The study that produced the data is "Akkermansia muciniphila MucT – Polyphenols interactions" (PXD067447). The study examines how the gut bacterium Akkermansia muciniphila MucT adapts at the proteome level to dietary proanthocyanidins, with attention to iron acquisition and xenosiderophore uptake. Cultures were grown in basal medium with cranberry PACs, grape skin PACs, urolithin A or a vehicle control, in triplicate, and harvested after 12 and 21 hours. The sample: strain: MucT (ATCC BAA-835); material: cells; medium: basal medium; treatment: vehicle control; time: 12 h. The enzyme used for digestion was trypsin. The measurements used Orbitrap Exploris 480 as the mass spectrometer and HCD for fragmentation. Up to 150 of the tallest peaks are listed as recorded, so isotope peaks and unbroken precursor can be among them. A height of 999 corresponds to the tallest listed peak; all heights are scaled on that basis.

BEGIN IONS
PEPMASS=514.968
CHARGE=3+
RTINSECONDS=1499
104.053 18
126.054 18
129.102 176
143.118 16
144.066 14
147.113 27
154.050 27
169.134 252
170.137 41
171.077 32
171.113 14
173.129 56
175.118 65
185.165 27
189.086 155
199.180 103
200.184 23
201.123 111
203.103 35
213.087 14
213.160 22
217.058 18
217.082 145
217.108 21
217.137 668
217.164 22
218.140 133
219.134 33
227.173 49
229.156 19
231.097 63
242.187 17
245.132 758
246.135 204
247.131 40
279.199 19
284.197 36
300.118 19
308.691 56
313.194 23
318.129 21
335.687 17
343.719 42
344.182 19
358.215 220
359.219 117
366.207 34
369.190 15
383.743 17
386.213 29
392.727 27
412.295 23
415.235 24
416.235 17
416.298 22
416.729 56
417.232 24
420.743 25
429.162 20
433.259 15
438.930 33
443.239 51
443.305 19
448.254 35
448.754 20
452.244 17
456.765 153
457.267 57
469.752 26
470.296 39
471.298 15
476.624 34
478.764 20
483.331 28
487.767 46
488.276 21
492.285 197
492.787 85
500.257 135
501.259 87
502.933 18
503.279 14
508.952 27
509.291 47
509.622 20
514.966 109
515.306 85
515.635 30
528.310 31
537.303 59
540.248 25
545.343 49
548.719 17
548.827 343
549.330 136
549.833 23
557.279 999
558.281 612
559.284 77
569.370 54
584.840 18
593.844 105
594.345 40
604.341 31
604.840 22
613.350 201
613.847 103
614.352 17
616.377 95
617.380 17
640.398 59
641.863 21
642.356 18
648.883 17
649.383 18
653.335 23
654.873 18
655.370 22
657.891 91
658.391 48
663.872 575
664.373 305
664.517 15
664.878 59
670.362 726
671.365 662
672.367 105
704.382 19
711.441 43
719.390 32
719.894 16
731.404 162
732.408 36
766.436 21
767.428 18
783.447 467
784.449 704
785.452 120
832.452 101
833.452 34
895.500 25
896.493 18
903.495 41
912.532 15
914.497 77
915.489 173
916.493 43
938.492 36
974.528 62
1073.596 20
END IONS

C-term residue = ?
Lysine, K.

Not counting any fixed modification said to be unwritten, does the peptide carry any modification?
No modification to report.

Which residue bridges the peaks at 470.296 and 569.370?
They sit 99.074 apart, and that matches valine (V) (residue mass 99.068).

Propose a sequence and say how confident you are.
* DLKLVAATDAERLK (prob. 99%)

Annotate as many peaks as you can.
mz,ion
129.102,y1-H2O
147.113,y1
201.123,a2
242.187,y2-H2O
308.691,y5++
366.207,y6++
416.298,y3
416.729,y7++
417.232,y7++ isotope
438.930,y12+++
443.239,y8-H2O++
452.244,y8++
470.296,b4
476.624,y13+++
478.764,y9-H2O++
487.767,y9++
509.291,parent-NH3+++
509.622,parent-NH3+++ isotope
514.966,parent+++
515.306,parent+++ isotope
528.310,y4-NH3
537.303,y10++
545.343,y4
569.370,b5
584.840,y11-H2O++
593.844,y11++
594.345,y11++ isotope
616.377,y5
617.380,y5 isotope
640.398,b6
642.356,b12++
648.883,y12-H2O++
649.383,y12-NH3++
657.891,y12++
658.391,y12++ isotope
711.441,b7
731.404,y6
732.408,y6 isotope
832.452,y7
833.452,y7 isotope
903.495,y8
974.528,y9
1073.596,y10
Probably mixed in: IMILGGGPNR/2 at m/z 514.29, with y1 175.118, b2 245.132, b3 358.215, y3 386.213, b4 471.298, y5 500.257, y6 557.279, y7 670.362, y8 783.447